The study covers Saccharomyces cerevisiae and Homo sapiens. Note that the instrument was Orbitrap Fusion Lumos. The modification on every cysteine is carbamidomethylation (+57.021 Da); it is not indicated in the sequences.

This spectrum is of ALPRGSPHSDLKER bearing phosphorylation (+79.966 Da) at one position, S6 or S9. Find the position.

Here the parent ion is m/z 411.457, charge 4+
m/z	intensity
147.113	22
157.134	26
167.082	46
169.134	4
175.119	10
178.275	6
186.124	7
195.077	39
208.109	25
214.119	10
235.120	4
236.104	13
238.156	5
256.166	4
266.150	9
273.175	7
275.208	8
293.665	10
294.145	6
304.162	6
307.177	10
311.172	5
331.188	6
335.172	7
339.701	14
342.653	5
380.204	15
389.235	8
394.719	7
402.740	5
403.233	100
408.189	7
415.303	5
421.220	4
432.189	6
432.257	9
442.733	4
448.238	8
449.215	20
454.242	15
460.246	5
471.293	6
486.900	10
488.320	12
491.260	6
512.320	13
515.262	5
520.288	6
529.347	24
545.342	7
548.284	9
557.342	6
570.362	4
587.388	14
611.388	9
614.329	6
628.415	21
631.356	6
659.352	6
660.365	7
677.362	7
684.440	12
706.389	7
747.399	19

The evidence from y7^2+ at 442.733, y8^2+ at 491.260 and y6 at 747.399 fits S6 and not S9. Modification site S6, peptide ALPRGS[+79.9663]PHSDLKER.

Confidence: 99%
Matched peaks:
mz,ion
157.134,a2
175.119,y1
273.175,y4^2+
304.162,y2
432.257,y3
442.733,y7^2+
486.900,y12^3+
491.260,y8^2+
545.342,y4
660.365,y5
747.399,y6